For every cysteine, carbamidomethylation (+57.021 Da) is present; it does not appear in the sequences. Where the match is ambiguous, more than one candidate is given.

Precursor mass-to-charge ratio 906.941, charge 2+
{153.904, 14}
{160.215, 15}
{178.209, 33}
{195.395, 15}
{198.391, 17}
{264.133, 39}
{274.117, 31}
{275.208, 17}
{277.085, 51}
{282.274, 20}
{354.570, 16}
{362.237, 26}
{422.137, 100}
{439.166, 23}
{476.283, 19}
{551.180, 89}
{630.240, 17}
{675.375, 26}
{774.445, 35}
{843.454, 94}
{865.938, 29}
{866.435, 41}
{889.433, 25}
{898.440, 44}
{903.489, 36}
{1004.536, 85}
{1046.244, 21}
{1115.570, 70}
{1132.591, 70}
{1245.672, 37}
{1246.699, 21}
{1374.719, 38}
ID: QYM[Oxidation]EIQTEVQANSKK (0.99)
Modified residues: oxidation on M3 | Molecular formula: C76H125N21O28S | Monoisotopic mass: 1811.8724 Da | Explained intensity: 69% | Bonds covered: 10 of 14 | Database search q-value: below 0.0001 | From protein: Hypothetical lipoprotein (Fjoh_4343, A5FBR6) | Protein positions: 163-177 | Species: Flavobacterium johnsoniae | Neutral mass: 1811.867 Da | Residues the ladder does not order: Q1-M3, Q10-A11
Peak identities:
{153.904, 14} n/a
{160.215, 15} n/a
{178.209, 33} n/a
{195.395, 15} n/a
{198.391, 17} n/a
{264.133, 39} a2
{274.117, 31} b2-H2O
{275.208, 17} y2
{277.085, 51} int M[Oxidation]E
{282.274, 20} n/a
{354.570, 16} n/a
{362.237, 26} y3
{422.137, 100} b3-NH3
{439.166, 23} b3
{476.283, 19} y4
{551.180, 89} b4-NH3
{630.240, 17} n/a
{675.375, 26} y6
{774.445, 35} y7
{843.454, 94} n/a
{865.938, 29} n/a
{866.435, 41} n/a
{889.433, 25} n/a
{898.440, 44} prec-NH3^2
{903.489, 36} y8
{1004.536, 85} y9
{1046.244, 21} n/a
{1115.570, 70} y10-NH3
{1132.591, 70} y10
{1245.672, 37} y11
{1246.699, 21} n/a
{1374.719, 38} y12

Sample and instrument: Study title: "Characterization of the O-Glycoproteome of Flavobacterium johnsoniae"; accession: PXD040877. The sample was prepared from Flavobacterium johnsoniae UW101. The sample: strain: UW101; extract: SDS-PAGE gel bands, trypsin digest. The proteins underwent trypsin digestion. Instrument: Orbitrap Fusion Lumos.